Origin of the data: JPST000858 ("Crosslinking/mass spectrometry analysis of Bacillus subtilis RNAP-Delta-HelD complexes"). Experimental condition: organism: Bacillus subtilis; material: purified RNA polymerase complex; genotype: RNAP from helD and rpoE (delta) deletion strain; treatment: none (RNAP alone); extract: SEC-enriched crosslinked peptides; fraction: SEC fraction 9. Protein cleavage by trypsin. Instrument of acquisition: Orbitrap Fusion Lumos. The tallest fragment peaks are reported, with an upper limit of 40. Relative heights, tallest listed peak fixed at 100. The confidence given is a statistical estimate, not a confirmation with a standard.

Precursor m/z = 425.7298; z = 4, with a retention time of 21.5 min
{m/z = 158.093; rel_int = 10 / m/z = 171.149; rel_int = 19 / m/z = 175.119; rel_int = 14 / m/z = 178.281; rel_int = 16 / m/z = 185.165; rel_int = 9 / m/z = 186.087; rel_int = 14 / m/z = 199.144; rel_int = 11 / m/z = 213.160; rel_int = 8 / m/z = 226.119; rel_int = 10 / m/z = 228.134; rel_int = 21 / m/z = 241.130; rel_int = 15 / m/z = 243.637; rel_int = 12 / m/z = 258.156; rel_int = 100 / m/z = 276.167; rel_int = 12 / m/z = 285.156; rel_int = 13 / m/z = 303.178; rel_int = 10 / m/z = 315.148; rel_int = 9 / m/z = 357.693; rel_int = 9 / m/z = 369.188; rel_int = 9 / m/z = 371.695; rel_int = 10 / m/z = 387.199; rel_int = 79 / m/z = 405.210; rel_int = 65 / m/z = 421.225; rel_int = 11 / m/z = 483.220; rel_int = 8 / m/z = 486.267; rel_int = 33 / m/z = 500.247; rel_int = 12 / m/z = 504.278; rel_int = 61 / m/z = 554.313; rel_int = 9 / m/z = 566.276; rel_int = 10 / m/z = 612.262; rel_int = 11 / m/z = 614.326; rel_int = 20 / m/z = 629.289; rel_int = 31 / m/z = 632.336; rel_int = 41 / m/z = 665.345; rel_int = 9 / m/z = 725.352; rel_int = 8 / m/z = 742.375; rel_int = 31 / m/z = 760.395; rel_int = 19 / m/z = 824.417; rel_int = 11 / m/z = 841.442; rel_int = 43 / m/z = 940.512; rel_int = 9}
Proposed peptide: DKQQEIVVQGAVETR, secure, 99%
PTMs: none
Chemical formula: C71H122N22O26
Monoisotopic mass: 1698.8901 Da
Precursor error: +0.0 ppm
Intensity explained: 89%
Bonds covered: 10 of 14
Order taken from the database: D1-Q4, G10-A11
Explained peaks: 175.119 is y1, 276.167 is y2, 405.210 is y3, 504.278 is y4, 632.336 is y6, 760.395 is y7, 500.247 is b4, 629.289 is b5, 315.148 is b5++, 742.375 is b6, 841.442 is b7, 421.225 is b7++, 940.512 is b8, 158.093 is y1-NH3, 258.156 is y2-H2O, 387.199 is y3-H2O, 486.267 is y4-H2O, 243.637 is y4-H2O++, 614.326 is y6-H2O, 226.119 is b2-H2O, 483.220 is b4-NH3, 612.262 is b5-NH3, 725.352 is b6-NH3, 824.417 is b7-NH3, 171.149 is internal-VV-CO, 185.165 is internal-IV-CO, 186.087 is internal-QG, 199.144 is internal-VV, 213.160 is internal-IV, 228.134 is internal-VQ, 285.156 is internal-VQG